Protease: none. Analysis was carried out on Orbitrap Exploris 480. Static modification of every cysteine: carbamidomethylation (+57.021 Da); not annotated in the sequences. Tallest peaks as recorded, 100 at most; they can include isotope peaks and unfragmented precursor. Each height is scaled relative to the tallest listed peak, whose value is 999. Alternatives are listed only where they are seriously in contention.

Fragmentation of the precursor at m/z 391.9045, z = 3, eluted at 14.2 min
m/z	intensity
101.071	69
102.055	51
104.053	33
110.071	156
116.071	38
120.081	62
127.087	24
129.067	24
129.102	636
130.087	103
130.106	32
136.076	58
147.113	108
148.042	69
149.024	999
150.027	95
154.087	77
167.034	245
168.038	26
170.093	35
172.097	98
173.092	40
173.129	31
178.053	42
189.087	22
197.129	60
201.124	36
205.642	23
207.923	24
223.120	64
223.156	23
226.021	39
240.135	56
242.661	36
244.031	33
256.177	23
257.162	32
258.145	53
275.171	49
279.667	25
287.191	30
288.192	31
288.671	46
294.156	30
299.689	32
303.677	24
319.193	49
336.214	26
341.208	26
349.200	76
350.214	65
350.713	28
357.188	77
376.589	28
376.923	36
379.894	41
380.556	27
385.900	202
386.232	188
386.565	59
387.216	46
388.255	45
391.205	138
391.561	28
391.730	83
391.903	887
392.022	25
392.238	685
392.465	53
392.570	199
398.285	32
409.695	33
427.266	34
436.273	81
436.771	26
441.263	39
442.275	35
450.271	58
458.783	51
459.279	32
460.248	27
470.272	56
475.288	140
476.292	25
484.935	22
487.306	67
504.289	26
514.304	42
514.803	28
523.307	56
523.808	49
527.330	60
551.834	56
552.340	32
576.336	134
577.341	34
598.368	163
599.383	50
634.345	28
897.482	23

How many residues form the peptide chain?
10 residues.

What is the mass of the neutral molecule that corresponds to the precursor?
Neutral mass: 1172.692 Da; formula: (m/z − 1.00728) × 3.

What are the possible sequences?
1) AERLKTSLQK (0.99)

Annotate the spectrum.
147.113 y1, 275.171 y2, 388.255 y3, 475.288 y4, 576.336 y5, 288.671 y5^2+, 487.306 y8^2+, 551.834 y9^2+, 357.188 b3, 470.272 b4, 598.368 b5, 299.689 b5^2+, 350.214 b6^2+, 450.271 b8^2+, 514.304 b9^2+, 129.102 y1-H2O, 130.087 y1-NH3, 257.162 y2-H2O, 258.145 y2-NH3, 279.667 y5-H2O^2+, 170.093 b3-H2O^2+, 341.208 b6-H2O^2+, 441.263 b8-H2O^2+, 173.092 a2, 442.275 a4, 385.900 parent-H2O^3+, 391.903 parent^3+, 398.285 RLK internal, 527.330 ERLK internal, 101.071 imm Q, 102.055 imm E, 130.106 y1-H2O isotope, 350.713 b6^2+ isotope, 386.232 parent-H2O^3+ isotope, 386.565 parent-H2O^3+ 2nd isotope, 392.238 parent^3+ isotope, 392.570 parent^3+ 2nd isotope, 476.292 y4 isotope, 514.803 b9^2+ isotope, 552.340 y9^2+ isotope, 577.341 y5 isotope